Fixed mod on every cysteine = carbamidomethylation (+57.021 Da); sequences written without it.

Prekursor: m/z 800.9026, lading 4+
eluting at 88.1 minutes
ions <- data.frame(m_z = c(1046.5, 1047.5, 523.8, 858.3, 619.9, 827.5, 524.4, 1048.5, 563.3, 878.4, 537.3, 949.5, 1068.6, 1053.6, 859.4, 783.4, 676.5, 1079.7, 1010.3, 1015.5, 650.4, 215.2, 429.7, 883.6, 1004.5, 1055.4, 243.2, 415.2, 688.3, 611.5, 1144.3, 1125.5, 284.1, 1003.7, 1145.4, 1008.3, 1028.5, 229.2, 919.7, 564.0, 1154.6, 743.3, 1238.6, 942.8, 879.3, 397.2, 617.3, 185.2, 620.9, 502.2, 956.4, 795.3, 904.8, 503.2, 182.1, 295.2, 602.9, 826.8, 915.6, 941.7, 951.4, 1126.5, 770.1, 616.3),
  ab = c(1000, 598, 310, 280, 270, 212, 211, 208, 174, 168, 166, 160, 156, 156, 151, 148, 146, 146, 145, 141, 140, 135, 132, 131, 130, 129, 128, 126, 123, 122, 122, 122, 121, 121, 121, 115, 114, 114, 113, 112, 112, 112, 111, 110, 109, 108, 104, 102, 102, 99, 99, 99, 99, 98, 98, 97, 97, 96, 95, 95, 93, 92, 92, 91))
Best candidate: unknown

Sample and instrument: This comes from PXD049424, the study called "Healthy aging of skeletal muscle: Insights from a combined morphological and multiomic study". The sample derives from Homo sapiens. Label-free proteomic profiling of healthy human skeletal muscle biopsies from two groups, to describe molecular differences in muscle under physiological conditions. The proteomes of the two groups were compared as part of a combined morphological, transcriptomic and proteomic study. Sample conditions: material: skeletal muscle biopsy; clinical group: healthy (no neuromuscular disorder); extract: whole tissue protein lysate, tryptic digest. The protease here was trypsin. MS instrument: Orbitrap Fusion Lumos | fragmentation: HCD. Fragment tolerance: 0.5 m/z.